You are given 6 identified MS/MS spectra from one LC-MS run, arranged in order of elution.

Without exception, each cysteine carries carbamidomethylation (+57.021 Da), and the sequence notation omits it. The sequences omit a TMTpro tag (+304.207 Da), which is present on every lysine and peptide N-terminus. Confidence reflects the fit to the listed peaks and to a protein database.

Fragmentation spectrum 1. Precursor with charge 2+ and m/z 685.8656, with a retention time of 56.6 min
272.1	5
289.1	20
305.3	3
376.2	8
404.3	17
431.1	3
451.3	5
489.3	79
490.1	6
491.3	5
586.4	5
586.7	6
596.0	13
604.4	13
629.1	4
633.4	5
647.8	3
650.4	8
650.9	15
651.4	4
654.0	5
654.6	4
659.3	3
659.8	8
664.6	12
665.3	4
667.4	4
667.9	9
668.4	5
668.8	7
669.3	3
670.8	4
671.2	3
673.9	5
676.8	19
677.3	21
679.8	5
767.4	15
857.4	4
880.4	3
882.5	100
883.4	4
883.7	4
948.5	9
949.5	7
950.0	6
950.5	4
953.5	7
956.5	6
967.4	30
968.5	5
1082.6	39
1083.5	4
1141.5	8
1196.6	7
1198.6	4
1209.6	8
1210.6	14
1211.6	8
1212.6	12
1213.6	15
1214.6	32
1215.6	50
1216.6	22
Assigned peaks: {"y2 +NR": 289.1, "y4 +AE": 489.3, "y7 +IYD": 880.4, "y8 +S": 967.4, "b1 +V": 404.3, "b2 +S": 491.3, "b5 +IYD": 882.5, "b6 +A": 953.5, "b7 +E": 1082.6, "b8 +N": 1196.6, "y2-NH3": 272.1, "b3-H2O": 586.4, "a1": 376.2, "y5 or b3": 604.4, "b4 or y6": 767.4, "prec-H2O++": 676.8, "y4 iso1": 490.1, "b5 iso1": 883.4, "y8 iso1": 968.5, "b7 iso1": 1083.5}
Plausible peptides: {"VSIYDAENR": "99%"}

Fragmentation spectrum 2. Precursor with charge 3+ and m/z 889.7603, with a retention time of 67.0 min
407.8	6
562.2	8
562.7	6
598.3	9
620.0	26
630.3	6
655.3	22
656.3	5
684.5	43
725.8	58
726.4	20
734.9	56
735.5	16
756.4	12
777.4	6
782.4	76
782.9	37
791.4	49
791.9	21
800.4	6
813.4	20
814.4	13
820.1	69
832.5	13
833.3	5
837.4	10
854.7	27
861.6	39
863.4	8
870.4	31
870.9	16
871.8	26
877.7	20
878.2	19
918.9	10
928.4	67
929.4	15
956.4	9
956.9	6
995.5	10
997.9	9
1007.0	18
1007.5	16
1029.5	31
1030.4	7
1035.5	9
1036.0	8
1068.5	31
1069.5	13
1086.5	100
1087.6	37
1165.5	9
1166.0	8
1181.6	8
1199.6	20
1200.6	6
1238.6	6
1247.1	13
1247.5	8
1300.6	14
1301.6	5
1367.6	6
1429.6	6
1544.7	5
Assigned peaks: {"y4": 598.3, "y5 +G": 655.3, "y6 +T": 756.4, "y7 +G": 813.4, "y8 +N[+0.9840]": 928.4, "y9 +T": 1029.5, "y10 +G": 1086.5, "y11 +L": 1199.6, "y12 +T": 1300.6, "y13 +E": 1429.6, "y14 +D": 1544.7, "y15++ +Q": 837.4, "b5": 832.5, "b6 +Y": 995.5, "b7++ +Q": 562.2, "b8 +D": 1238.6, "b8++": 620.0, "b9 +E": 1367.6, "b9++": 684.5, "b10++ +T": 734.9, "b11++ +L": 791.4, "b12++ +G": 820.1, "b13++ +T": 870.4, "b15++ +N[+0.9840]G": 956.4, "b16++ +T": 1007.0, "b17++ +G": 1035.5, "b19++ +PY": 1165.5, "b20++ +Y": 1247.1, "y11-H2O": 1181.6, "b10-H2O++": 725.8, "b11-H2O++": 782.4, "b13-H2O++": 861.6, "b16-H2O++": 997.9, "y16++ or b14-H2O++": 918.9, "y5 iso1": 656.3, "b5 iso1": 833.3, "y8 iso1": 929.4, "y9 iso1": 1030.4, "y10 iso1": 1087.6, "y11 iso1": 1200.6, "y12 iso1": 1301.6}
Plausible peptides: {"HGFSVYQDETLGTN[+0.9840]GTGPYYR": "98%"}

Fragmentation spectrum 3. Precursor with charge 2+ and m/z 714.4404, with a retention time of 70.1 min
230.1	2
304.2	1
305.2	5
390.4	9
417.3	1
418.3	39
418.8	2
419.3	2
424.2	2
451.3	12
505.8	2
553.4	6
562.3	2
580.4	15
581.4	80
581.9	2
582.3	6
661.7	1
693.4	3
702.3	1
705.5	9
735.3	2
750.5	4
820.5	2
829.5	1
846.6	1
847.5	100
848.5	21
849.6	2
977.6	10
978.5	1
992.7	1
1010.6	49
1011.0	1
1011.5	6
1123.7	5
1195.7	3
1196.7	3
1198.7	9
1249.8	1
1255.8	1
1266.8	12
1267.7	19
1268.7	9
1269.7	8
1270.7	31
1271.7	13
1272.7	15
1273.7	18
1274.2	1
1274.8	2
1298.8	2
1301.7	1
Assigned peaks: {"y1 +K": 451.3, "y2 +E": 580.4, "y3 +I": 693.4, "y4 +G": 750.5, "y5 +P": 847.5, "y5++": 424.2, "y6 +Y": 1010.6, "y6++": 505.8, "b1 +L": 418.3, "b2 +Y": 581.4, "b5 +PGI": 848.5, "b6 +E": 977.6, "y5-H2O": 829.5, "a1": 390.4, "a2": 553.4, "a5": 820.5, "prec-H2O++": 705.5, "b5 iso1": 849.6, "b6 iso1": 978.5}
Plausible peptides: {"LYPGIEK": "99%"}

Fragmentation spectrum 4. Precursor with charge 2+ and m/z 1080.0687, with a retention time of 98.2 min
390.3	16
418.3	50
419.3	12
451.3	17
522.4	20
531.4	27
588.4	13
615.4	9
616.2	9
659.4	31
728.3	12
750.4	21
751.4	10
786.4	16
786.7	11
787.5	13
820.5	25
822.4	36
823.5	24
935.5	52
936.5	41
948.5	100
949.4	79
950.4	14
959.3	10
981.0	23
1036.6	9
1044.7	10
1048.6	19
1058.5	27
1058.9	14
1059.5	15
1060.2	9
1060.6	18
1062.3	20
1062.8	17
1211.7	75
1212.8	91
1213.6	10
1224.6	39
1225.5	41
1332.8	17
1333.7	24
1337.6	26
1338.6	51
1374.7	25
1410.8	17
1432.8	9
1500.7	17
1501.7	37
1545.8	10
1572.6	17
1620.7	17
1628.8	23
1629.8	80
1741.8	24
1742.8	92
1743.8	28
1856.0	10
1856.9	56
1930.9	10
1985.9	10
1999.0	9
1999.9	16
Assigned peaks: {"y6": 750.4, "y8 +PT": 948.5, "y10 +FE": 1224.6, "y11 +L": 1337.6, "y12 +Y": 1500.7, "y13++ +A": 786.4, "y14 +G": 1628.8, "y15 +L": 1741.8, "b1 +I": 418.3, "b2 +L": 531.4, "b3 +G": 588.4, "b4 +A": 659.4, "b5 +Y": 822.4, "b6 +L": 935.5, "b8 +FE": 1211.7, "b14": 1856.0, "a1": 390.3, "y6 iso1": 751.4, "b5 iso1": 823.5}
Plausible peptides: {"ILGAYLFEPTPYADER": "99%"}

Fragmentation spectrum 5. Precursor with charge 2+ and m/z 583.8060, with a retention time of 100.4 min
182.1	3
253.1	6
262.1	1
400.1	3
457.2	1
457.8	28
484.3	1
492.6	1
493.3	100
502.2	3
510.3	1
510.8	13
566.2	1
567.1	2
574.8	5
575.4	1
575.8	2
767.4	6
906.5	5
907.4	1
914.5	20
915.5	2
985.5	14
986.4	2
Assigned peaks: {"y1 +Y": 182.1, "y2 +A": 253.1, "y3 +F": 400.1, "b4": 767.4, "b5 +F": 914.5, "b6 +A": 985.5, "prec-H2O++": 574.8, "b5 iso1": 915.5, "b6 iso1": 986.4}
Plausible peptides: {"LDSFFAY": "95%"}

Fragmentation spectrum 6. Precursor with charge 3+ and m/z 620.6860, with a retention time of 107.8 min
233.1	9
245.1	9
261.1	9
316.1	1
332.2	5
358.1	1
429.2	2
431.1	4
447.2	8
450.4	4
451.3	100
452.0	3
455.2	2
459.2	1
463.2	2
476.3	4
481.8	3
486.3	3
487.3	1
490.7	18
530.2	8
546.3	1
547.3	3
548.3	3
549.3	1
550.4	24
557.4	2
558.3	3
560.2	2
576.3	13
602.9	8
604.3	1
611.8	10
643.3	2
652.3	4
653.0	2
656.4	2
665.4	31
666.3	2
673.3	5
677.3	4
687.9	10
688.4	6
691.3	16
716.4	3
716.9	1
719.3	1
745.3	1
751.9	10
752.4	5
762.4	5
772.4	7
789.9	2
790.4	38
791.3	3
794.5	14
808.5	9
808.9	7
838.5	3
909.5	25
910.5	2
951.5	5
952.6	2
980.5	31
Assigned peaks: {"y2 +PE": 245.1, "y5 +GAL": 486.3, "y7 +VA": 656.4, "y10 +PGV": 909.5, "b2 +GT": 463.2, "b3 +L": 576.3, "b5 +FD": 838.5, "b6 +L": 951.5, "b9++ +PGV": 602.9, "b10++ +V": 652.3, "b11++ +A": 687.9, "b12++ +G": 716.4, "b13++ +A": 751.9, "b14++ +L": 808.5, "y9-H2O": 794.5, "b3-H2O": 558.3, "y5 iso1": 487.3, "y10 iso1": 910.5, "b6 iso1": 952.6}
Plausible peptides: {"GTLFDLPGVVAGALPE": "90%"}

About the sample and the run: Species sampled: Streptomyces formicae. Recorded for this sample: material: whole-cell biomass; medium: SFM agar; time: 5 days growth. Protease used: trypsin. Tandem mass spectra were obtained on Orbitrap Eclipse by means of CID fragmentation. Fragment tolerance: 0.5 m/z.